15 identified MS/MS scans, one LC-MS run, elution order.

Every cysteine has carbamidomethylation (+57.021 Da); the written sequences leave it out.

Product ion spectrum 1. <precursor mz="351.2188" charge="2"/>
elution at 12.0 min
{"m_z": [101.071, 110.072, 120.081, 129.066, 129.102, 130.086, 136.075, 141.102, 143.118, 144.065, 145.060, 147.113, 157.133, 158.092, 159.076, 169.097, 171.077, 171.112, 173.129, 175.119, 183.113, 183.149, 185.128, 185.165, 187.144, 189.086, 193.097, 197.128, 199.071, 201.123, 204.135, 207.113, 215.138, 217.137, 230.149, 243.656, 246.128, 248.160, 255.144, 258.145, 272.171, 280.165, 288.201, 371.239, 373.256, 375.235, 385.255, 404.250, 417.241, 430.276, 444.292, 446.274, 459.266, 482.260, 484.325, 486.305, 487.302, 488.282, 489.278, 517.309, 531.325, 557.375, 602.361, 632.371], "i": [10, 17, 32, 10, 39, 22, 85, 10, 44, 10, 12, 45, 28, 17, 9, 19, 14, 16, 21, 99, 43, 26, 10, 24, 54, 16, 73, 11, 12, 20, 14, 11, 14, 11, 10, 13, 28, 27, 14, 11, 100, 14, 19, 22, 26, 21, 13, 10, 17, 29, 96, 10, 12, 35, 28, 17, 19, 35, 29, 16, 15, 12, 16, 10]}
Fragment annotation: 175.119 y1; 373.256 y3; 444.292 y4; 557.375 y5; 145.060 b2; 258.145 b3; 158.092 y1-NH3; 230.149 a3
Possible identities:
1. SGIAVVR - probable, 85%
Mods: none
Share of listed intensity explained: 17%
Observed mass: 700.423 Da

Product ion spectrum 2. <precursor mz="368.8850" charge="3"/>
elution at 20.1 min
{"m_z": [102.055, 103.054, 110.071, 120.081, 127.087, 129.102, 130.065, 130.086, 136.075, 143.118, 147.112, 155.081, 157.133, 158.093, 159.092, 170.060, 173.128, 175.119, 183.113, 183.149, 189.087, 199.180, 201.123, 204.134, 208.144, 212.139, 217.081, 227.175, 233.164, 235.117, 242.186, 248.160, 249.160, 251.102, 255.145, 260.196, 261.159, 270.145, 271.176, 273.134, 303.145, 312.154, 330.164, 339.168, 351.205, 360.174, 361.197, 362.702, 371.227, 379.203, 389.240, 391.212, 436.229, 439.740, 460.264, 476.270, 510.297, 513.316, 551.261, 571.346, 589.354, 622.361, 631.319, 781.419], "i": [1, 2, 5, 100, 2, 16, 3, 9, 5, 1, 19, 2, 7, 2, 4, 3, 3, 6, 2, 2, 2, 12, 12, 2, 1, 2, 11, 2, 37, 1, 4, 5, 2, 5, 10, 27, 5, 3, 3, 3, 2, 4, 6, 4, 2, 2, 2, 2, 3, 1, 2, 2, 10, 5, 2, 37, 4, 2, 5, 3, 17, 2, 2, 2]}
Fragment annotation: 147.112 y1; 248.160 y2; 362.702 y6++; 781.419 y7; 391.212 y7++; 439.740 y8++; 227.175 b2; 129.102 y1-H2O; 130.086 y1-NH3; 360.174 y3-NH3; 199.180 a2; 102.055 Imm-E; 110.071 Imm-H
Possible identities:
1. LLPGPHLETK - probable, 90%
Mods: none
Share of listed intensity explained: 18%
Observed mass: 1103.633 Da

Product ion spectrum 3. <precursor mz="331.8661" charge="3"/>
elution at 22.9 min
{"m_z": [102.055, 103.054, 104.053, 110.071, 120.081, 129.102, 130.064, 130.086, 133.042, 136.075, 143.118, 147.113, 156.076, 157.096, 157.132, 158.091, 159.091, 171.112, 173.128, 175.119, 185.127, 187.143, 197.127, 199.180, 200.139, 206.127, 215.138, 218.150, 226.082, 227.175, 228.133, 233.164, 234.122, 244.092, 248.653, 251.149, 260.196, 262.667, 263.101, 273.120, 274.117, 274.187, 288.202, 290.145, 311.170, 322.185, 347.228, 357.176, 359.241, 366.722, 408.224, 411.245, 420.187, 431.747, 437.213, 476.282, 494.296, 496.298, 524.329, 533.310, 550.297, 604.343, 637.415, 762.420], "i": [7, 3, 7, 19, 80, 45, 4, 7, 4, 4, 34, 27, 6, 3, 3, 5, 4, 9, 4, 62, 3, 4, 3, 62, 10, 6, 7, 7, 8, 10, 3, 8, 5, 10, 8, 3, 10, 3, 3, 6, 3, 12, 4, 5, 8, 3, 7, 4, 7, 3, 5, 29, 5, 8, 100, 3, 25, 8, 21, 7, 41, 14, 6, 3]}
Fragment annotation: 175.119 y1; 274.187 y2; 411.245 y3; 206.127 y3++; 524.329 y4; 262.667 y4++; 637.415 y5; 357.176 b3; 158.091 y1-NH3; 431.747 y7-H2O++; 215.138 a2; 102.055 Imm-E; 110.071 Imm-H
Possible identities:
1. IENLLHVR - confident, 99%
Mods: none
Share of listed intensity explained: 22%
Observed mass: 992.576 Da

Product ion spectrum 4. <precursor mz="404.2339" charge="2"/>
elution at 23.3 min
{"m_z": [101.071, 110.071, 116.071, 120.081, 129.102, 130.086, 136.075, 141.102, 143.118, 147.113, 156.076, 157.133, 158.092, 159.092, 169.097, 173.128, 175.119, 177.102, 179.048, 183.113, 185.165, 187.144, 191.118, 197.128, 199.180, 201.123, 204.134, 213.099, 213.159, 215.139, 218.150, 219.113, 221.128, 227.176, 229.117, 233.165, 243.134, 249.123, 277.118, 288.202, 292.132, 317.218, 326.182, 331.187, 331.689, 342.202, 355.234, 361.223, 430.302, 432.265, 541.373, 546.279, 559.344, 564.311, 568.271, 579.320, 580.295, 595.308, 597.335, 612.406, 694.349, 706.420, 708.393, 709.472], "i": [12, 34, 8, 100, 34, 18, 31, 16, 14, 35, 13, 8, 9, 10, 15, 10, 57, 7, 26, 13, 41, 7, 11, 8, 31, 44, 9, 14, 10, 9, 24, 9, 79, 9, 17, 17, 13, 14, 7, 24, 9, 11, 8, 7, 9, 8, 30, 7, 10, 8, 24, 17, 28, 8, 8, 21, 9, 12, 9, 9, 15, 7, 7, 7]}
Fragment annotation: 147.113 y1; 218.150 y2; 317.218 y3; 430.302 y4; 559.344 y5; 249.123 b2; 129.102 y1-H2O; 130.086 y1-NH3; 201.123 y2-NH3; 221.128 a2; 342.202 internal ELV; 120.081 Imm-F
Possible identities:
1. TFELVAK - confident, 99%
Mods: none
Share of listed intensity explained: 35%
Observed mass: 806.453 Da

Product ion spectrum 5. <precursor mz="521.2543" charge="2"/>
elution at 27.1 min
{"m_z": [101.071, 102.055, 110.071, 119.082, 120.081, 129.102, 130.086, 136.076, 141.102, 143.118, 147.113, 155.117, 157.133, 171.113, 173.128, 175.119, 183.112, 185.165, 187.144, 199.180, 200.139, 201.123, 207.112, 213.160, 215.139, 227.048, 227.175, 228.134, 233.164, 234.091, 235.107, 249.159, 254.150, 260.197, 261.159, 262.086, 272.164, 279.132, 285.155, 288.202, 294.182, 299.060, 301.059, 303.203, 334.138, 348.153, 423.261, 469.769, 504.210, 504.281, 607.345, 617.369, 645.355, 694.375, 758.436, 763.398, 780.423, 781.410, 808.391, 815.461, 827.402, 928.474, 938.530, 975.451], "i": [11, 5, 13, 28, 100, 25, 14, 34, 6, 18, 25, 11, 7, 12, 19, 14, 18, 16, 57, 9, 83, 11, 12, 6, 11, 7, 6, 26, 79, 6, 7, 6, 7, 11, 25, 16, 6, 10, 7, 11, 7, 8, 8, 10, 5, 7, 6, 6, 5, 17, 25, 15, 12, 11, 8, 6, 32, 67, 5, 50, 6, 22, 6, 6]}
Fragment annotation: 175.119 y1; 288.202 y2; 504.281 y4; 617.369 y5; 780.423 y6; 262.086 b2; 763.398 y6-NH3; 234.091 a2; 102.055 Imm-E; 136.076 Imm-Y
Possible identities:
1. TCYLSELR - probable, 90%
Mods: only the fixed ones
Share of listed intensity explained: 14%
Observed mass: 1040.494 Da

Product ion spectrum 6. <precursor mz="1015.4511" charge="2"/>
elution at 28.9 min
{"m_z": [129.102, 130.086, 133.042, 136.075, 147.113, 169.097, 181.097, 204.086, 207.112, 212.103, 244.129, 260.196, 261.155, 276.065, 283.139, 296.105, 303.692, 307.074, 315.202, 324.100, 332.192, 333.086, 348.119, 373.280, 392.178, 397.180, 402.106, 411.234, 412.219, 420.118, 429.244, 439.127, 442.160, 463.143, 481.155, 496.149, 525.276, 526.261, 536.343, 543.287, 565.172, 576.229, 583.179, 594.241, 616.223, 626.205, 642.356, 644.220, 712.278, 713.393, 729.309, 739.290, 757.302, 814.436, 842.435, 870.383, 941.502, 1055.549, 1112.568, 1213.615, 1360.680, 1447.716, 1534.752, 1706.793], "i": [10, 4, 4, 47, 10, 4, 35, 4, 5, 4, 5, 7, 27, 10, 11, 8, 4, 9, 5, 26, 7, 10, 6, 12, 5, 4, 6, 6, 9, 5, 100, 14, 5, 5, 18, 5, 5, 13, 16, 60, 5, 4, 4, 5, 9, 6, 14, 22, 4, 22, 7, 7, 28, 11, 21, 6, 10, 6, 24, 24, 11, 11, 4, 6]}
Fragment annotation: 147.113 y1; 261.155 y2; 332.192 y3; 429.244 y4; 543.287 y5; 642.356 y6; 713.393 y7; 842.435 y8; 941.502 y9; 1055.549 y10; 1112.568 y11; 1213.615 y12; 1360.680 y13; 1447.716 y14; 1534.752 y15; 1706.793 y17; 324.100 b2; 439.127 b3; 496.149 b4; 583.179 b5; 129.102 y1-H2O; 130.086 y1-NH3; 244.129 y2-NH3; 411.234 y4-H2O; 412.219 y4-NH3; 526.261 y5-NH3; 565.172 b5-H2O; 296.105 a2; 169.097 internal PA; 212.103 internal NP; 276.065 internal CD; 283.139 internal NPA; 333.086 internal CDG; 397.180 internal NPAN; 420.118 internal CDGS; 133.042 Imm-C(cam); 136.075 Imm-Y
Possible identities:
1. YCDGSSFTGNVEAVNPANK - confident, 99%
Mods: only the fixed ones
Share of listed intensity explained: 69%
Observed mass: 2028.888 Da

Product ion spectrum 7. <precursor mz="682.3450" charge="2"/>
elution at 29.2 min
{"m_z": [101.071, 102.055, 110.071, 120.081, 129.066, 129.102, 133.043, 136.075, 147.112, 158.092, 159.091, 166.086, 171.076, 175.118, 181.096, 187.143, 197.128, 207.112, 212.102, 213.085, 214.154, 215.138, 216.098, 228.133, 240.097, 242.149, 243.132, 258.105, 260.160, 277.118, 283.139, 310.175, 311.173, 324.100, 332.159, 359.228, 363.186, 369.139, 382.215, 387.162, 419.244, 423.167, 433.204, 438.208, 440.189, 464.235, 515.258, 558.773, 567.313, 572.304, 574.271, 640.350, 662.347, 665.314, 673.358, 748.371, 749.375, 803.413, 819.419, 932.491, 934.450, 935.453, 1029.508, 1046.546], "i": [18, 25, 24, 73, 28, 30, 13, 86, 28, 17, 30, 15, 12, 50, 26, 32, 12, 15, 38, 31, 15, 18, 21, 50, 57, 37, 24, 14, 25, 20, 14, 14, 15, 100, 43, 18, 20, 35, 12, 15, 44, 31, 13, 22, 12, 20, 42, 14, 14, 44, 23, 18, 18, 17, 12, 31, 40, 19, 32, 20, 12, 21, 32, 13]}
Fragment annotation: 147.112 y1; 363.186 y3; 464.235 y4; 819.419 y7; 1046.546 y9; 572.304 y10++; 129.102 y1-H2O; 515.258 y9-NH3++; 101.071 Imm-Q; 102.055 Imm-E; 136.075 Imm-Y
Possible identities:
1. YGPNLNQLTSEK - confident, 99%
Mods: none
Share of listed intensity explained: 21%
Observed mass: 1362.675 Da

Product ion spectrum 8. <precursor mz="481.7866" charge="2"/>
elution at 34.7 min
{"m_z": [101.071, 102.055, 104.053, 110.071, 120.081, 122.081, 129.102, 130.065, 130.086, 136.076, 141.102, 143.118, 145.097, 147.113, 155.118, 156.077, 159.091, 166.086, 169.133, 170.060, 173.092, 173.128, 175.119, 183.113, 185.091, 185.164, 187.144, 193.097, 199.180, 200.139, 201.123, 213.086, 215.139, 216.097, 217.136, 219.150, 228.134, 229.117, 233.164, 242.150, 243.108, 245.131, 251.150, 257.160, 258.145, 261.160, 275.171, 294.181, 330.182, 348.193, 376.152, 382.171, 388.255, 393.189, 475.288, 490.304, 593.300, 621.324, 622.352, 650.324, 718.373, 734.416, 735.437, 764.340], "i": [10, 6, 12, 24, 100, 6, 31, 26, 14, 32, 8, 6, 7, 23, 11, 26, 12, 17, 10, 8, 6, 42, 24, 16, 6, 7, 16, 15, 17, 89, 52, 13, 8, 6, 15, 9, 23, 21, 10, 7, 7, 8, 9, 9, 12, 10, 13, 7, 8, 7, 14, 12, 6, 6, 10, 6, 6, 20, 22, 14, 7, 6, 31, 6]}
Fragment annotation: 147.113 y1; 275.171 y2; 388.255 y3; 475.288 y4; 622.352 y5; 735.437 y6; 228.134 b2; 129.102 y1-H2O; 130.086 y1-NH3; 257.160 y2-H2O; 258.145 y2-NH3; 200.139 a2; 330.182 internal IFS-H2O; 348.193 internal IFS; 101.071 Imm-Q; 120.081 Imm-F
Possible identities:
1. NIIFSIQK - confident, 99%
Mods: none
Share of listed intensity explained: 39%
Observed mass: 961.559 Da

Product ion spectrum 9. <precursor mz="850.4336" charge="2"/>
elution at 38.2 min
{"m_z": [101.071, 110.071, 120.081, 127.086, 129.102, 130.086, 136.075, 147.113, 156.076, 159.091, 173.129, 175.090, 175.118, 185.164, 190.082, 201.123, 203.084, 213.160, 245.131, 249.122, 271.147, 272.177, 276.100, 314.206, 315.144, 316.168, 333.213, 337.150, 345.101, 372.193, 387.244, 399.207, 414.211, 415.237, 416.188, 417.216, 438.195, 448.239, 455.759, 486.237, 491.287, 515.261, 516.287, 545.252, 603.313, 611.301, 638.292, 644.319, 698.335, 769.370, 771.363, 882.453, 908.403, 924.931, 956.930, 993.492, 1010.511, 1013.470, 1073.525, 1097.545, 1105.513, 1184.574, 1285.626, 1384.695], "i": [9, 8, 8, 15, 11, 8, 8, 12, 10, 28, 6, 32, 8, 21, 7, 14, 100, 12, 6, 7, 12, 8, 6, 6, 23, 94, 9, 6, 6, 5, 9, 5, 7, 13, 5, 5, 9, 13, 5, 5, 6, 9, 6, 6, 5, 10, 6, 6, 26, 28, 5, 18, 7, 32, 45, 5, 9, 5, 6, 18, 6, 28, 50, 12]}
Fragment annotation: 147.113 y1; 333.213 y3; 448.239 y4; 611.301 y5; 698.335 y6; 769.370 y7; 882.453 y8; 1010.511 y9; 1097.545 y10; 1184.574 y11; 1285.626 y12; 1384.695 y13; 203.084 b2; 316.168 b3; 415.237 b4; 516.287 b5; 603.313 b6; 129.102 y1-H2O; 130.086 y1-NH3; 993.492 y9-NH3; 175.090 a2; 387.244 a4; 173.129 internal VT-CO; 185.164 internal LV-CO; 201.123 internal VT; 213.160 internal LV; 245.131 internal ML; 314.206 internal LVT; 101.071 Imm-Q; 136.075 Imm-Y
Possible identities:
1. AMLVTSSQLASYDSVK - confident, 99%
Mods: none
Share of listed intensity explained: 64%
Observed mass: 1698.853 Da

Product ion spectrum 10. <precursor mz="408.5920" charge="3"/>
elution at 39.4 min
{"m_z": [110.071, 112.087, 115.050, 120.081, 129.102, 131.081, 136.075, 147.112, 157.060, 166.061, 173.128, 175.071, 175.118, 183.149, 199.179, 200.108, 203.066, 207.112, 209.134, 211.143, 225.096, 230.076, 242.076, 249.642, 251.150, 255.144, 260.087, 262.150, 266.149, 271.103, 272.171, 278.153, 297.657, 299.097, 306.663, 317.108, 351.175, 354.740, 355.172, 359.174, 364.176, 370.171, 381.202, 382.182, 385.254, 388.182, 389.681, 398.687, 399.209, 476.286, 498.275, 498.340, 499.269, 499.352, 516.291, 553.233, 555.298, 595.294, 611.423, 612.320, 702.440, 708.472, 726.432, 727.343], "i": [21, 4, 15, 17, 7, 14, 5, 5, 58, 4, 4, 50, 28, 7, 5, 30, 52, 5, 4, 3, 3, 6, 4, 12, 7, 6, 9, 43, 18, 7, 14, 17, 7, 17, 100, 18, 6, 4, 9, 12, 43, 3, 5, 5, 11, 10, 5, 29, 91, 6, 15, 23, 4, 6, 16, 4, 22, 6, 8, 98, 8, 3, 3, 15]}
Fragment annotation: 175.118 y1; 272.171 y2; 385.254 y3; 498.340 y4; 611.423 y5; 708.472 y6; 354.740 y6++; 251.150 b2; 516.291 b5; 726.432 b7; 255.144 y2-NH3; 249.642 b5-H2O++; 110.071 Imm-H; 112.087 Imm-R-NH3
Possible identities:
1. LHPPAPLLLPR - confident, 99%
Mods: none
Share of listed intensity explained: 15%
Observed mass: 1222.754 Da

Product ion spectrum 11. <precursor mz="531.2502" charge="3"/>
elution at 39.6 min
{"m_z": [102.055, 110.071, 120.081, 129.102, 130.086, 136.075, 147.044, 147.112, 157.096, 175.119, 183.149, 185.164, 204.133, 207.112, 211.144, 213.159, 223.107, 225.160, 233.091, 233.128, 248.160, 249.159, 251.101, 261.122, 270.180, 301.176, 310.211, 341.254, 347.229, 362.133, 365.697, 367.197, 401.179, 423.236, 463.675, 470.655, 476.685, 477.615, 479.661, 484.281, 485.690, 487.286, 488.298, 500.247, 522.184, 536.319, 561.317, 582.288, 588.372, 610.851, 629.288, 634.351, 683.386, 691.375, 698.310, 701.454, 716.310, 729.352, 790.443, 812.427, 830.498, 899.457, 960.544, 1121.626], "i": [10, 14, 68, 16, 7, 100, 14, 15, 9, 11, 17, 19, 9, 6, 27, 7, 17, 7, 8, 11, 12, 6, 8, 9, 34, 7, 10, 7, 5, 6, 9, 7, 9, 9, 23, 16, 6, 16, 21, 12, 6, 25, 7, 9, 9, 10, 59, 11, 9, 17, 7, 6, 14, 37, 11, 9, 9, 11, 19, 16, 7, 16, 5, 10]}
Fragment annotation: 147.112 y1; 204.133 y2; 367.197 y3; 582.288 y5; 729.352 y6; 401.179 b3; 500.247 b4; 629.288 b5; 129.102 y1-H2O; 130.086 y1-NH3; 698.310 b6-H2O; 102.055 Imm-E; 120.081 Imm-F; 136.075 Imm-Y
Possible identities:
1. REDVESFFSQYGK - confident, 99%
Mods: none
Share of listed intensity explained: 30%
Organism: Arabidopsis thaliana
Observed mass: 1590.729 Da
Likely interfering peptide: VGLVGFPSVGK, 2+, precursor 530.31. Ions: 157.096 b2; 270.180 b3; 487.286 y5; 634.351 y6; 691.375 y7; 790.443 y8; 960.544 y10

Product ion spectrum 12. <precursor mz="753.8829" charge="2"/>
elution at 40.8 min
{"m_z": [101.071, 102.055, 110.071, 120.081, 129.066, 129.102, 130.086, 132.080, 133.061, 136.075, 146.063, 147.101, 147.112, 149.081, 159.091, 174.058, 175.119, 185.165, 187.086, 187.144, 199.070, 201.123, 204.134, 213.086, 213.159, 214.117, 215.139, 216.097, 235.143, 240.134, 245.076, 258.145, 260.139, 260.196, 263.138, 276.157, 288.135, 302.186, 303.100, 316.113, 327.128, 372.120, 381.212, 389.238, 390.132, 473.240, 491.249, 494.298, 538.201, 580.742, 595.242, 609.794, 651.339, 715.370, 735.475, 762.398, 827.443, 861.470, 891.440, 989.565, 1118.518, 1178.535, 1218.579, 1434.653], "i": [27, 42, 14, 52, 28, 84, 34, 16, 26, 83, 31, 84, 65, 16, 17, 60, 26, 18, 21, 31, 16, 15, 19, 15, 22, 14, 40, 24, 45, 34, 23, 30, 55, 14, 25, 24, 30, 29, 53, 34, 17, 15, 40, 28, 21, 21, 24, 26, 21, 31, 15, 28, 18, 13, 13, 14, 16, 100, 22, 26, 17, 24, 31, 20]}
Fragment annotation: 147.112 y1; 276.157 y2; 389.238 y3; 651.339 y5; 861.470 y7; 989.565 y8; 174.058 b1; 303.100 b2; 390.132 b3; 1118.518 b9; 129.102 y1-H2O; 130.086 y1-NH3; 258.145 y2-H2O; 372.120 b3-H2O; 146.063 a1; 473.240 internal PIFD; 101.071 Imm-Q; 102.055 Imm-E; 120.081 Imm-F
Possible identities:
1. [Acetyl]-MESQKPIFDLEK - confident, 99%
Mods: acetylation on the N-terminus
Share of listed intensity explained: 39%
Observed mass: 1505.751 Da

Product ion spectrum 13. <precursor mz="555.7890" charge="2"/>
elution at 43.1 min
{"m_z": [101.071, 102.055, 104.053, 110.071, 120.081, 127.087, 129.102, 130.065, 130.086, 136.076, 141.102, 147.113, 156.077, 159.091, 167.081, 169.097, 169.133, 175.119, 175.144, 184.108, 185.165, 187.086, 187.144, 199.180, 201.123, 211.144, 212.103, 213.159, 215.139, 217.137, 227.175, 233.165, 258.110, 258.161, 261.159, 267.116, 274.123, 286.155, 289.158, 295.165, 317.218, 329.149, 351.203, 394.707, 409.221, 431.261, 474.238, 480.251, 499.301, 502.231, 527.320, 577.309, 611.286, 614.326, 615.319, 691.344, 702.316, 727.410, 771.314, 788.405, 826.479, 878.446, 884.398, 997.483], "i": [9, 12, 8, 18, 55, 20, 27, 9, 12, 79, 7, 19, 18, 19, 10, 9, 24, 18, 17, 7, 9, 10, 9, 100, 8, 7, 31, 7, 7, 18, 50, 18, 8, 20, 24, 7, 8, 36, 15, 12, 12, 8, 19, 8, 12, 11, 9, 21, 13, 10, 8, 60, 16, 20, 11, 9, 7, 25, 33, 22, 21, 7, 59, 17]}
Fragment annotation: 147.113 y1; 351.203 y3; 611.286 y5; 771.314 y6; 884.398 y7; 997.483 y8; 227.175 b2; 129.102 y1-H2O; 130.086 y1-NH3; 199.180 a2; 102.055 Imm-E; 104.053 Imm-M; 120.081 Imm-F
Possible identities:
1. ILLCMEGFK - confident, 99%
Mods: only the fixed ones
Share of listed intensity explained: 34%
Observed mass: 1109.563 Da
Likely interfering peptide: LMEQLVYPNPAAYR, 3+, precursor 555.62. Ions: 175.119 y1; 409.221 y3; 502.231 b4; 577.309 y5; 615.319 b5; 788.405 y7

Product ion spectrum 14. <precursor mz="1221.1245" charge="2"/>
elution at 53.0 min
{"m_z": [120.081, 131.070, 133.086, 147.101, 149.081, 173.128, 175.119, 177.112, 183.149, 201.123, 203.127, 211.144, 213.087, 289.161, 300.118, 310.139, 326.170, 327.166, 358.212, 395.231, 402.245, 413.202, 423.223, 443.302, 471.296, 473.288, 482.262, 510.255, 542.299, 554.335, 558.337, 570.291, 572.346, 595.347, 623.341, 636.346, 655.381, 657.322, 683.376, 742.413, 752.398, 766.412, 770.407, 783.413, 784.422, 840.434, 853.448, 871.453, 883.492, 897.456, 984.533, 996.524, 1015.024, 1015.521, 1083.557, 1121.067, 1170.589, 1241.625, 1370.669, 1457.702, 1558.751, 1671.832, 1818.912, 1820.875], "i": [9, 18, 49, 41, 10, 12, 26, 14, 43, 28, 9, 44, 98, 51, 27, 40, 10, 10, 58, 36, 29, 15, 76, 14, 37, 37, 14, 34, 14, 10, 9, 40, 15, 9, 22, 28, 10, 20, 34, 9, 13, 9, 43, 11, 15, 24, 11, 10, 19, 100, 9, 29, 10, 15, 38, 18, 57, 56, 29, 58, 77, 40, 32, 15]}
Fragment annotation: 175.119 y1; 289.161 y2; 402.245 y3; 636.346 y5; 783.413 y6; 840.434 y7; 897.456 y8; 996.524 y9; 1083.557 y10; 1170.589 y11; 1241.625 y12; 1370.669 y13; 1457.702 y14; 1558.751 y15; 1671.832 y16; 1818.912 y17; 1015.024 y19++; 1121.067 y21++; 201.123 b2; 413.202 b4; 510.255 b5; 623.341 b6; 770.407 b7; 883.492 b8; 984.533 b9; 752.398 b7-H2O; 173.128 a2; 482.262 a5; 595.347 a6; 742.413 a7; 183.149 internal PI-CO; 211.144 internal PI; 213.087 internal PD; 300.118 internal SPD; 310.139 internal PDP; 326.170 internal DPI; 358.212 internal PIF; 423.223 internal PDPI; 471.296 internal PIFL; 570.291 internal PDPIF; 572.346 internal PIFLT; 683.376 internal PDPIFL; 120.081 Imm-F; 1015.521 y19++ iso1
Possible identities:
1. ISPDPIFLTSEASSVGGFYAINR - confident, 99%
Mods: none
Share of listed intensity explained: 80%
Observed mass: 2440.234 Da

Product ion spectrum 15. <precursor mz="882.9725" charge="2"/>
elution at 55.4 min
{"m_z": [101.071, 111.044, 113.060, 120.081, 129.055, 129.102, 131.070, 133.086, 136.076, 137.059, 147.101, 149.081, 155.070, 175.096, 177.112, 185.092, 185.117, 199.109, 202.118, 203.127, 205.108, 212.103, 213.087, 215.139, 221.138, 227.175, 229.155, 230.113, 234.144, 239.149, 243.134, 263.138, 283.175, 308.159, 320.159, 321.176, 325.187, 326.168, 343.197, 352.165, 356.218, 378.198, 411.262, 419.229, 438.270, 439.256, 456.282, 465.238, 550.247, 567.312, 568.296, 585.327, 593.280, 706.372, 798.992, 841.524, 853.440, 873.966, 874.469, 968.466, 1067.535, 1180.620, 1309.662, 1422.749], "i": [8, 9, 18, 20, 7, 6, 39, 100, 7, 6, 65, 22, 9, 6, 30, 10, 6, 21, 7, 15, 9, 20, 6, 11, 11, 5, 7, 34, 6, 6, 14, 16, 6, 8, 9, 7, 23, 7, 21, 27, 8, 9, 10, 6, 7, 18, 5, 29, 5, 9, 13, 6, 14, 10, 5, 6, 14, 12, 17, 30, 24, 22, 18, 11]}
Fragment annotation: 234.144 y2; 321.176 y3; 378.198 y4; 706.372 y7; 853.440 y8; 968.466 y9; 1067.535 y10; 1180.620 y11; 1309.662 y12; 1422.749 y13; 230.113 b2; 343.197 b3; 456.282 b4; 585.327 b5; 129.102 y1-H2O; 212.103 b2-H2O; 213.087 b2-NH3; 325.187 b3-H2O; 326.168 b3-NH3; 438.270 b4-H2O; 439.256 b4-NH3; 567.312 b5-H2O; 568.296 b5-NH3; 101.071 a1; 202.118 a2; 873.966 prec-H2O++; 215.139 internal TL; 227.175 internal LL; 243.134 internal LE; 356.218 internal LLE; 120.081 Imm-F; 874.469 prec-H2O++ iso1
Possible identities:
1. QTLLELVDFIQSGSSK - confident, 99%
Mods: none
Share of listed intensity explained: 44%
Organism: Arabidopsis thaliana
Observed mass: 1763.930 Da

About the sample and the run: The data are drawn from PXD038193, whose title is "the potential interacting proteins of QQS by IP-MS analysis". Source species: Arabidopsis thaliana. Sample details: material: anthers; time: flower stage 12-15; genotype: wild type; extract: anti-FLAG immunoprecipitation. The digestion used trypsin. Which instrument and fragmentation? LTQ and HCD.